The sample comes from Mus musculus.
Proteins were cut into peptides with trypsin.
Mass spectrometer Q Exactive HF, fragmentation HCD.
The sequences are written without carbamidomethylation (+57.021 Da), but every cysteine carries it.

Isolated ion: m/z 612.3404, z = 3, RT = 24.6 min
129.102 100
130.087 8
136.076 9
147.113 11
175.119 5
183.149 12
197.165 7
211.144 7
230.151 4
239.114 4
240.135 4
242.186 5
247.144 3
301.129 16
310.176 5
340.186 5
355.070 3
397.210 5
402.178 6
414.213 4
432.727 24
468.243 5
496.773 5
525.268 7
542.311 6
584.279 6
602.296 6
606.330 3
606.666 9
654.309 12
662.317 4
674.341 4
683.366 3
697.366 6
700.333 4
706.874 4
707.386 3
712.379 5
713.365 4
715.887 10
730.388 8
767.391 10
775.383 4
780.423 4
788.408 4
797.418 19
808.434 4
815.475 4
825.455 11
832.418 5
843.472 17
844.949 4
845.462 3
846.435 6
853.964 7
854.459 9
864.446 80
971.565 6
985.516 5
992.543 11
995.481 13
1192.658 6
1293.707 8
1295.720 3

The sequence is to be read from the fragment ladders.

The precursor has m/z 612.3404 and charge 3+, which gives a neutral mass of 1833.999 Da.

y series, C-terminal residue first, counted from water plus a proton (19.018):
y1 147.113: +128.095 = K
y2 310.176: +163.063 = Y
y3 397.210: +87.034 = S
y4 525.268: +128.058 = Q
y5 654.309: +129.041 = E
y6 767.391: +113.082 = L/I
y7 864.446: +97.055 = P
y8 992.543: +128.097 = K
y10 1192.658: +200.115 = tentatively L/I + S, or T + V, order unknown
y11 1293.707: +101.049 = T
What is left from the last y ion to MH+: 541.30 = unidentified residues

b ions in order from the N-terminus, measured from a proton (1.007):
b2 242.186: +241.179 = tentatively K + L/I, order unknown
b4 542.311: +300.125 = tentatively H + Y, or N + W, order unknown
b6 730.388: +188.077 = tentatively G + M, or S + T, order unknown
b7 843.472: +113.084 = L/I
b8 971.565: +128.093 = K

Joining the ladders at b 730.388 and y 1192.658: 87.03 = S

These singly charged ions give only part of the sequence: <241.179><300.125>TSLKPLEQSYK. Read L as L or I.

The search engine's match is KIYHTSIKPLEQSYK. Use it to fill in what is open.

Gap 241.179 -> KI (241.179)
Gap 300.125 -> YH (300.122)
Whole peptide: calculated 1833.999 Da, measured 1833.999.

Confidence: 0.99
What each peak is:
129.102 → y1-H2O
130.087 → y1-NH3
136.076 → Imm-Y
147.113 → y1
183.149 → PL-CO internal
211.144 → PL internal
239.114 → HT internal
242.186 → b2
301.129 → YH internal
310.176 → y2
340.186 → PLE internal
397.210 → y3
402.178 → YHT internal
414.213 → IYH internal
432.727 → y7++
468.243 → PLEQ internal
496.773 → y8++
525.268 → y4
542.311 → b4
606.666 → precursor-NH3+++
654.309 → y5
706.874 → y12-H2O++
712.379 → b6-H2O
713.365 → b6-NH3
715.887 → y12++
730.388 → b6
767.391 → y6
788.408 → y13-H2O++
797.418 → y13++
815.475 → a7
825.455 → b7-H2O
843.472 → b7
844.949 → b14++
846.435 → y7-H2O
853.964 → y14++
854.459 → y14++ isotope
864.446 → y7
971.565 → b8
992.543 → y8
1192.658 → y10
1293.707 → y11